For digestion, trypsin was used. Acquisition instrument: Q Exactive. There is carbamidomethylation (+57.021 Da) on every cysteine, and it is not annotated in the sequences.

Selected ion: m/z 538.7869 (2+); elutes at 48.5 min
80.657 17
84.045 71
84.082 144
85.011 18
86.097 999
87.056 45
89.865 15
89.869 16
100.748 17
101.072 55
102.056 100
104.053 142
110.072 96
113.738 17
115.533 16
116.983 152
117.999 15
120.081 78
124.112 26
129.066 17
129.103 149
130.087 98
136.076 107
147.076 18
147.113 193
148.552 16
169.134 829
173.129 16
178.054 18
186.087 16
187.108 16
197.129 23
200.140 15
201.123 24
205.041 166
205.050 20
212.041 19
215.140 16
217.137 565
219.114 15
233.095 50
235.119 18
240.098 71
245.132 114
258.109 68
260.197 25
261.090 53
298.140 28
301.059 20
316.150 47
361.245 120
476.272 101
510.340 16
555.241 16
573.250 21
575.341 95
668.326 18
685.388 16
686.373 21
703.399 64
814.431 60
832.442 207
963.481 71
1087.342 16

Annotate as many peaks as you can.
imm E-H2O 84.045; imm K-NH3 84.082; imm L/I 86.097; imm Q 101.072; imm E 102.056; imm M 104.053; y1-H2O 129.103; y1-NH3 130.087; y1 147.113; int(TI-H2O) 197.129; int(TI) 215.140; a2 217.137; int(ME-CO) 233.095; int(EQ-H2O) 240.098; b2 245.132; int(EQ) 258.109; y2 260.197; int(ME) 261.090; int(VDT-H2O) 298.140; int(VDT) 316.150; y3 361.245; y4 476.272; y5 575.341; y6-H2O 685.388; y6-NH3 686.373; y6 703.399; y7-H2O 814.431; y7 832.442; y8 963.481

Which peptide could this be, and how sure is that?
LMEQVDTIK
How sure: 0.99
Alternative assignments: none

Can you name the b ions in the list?
b2.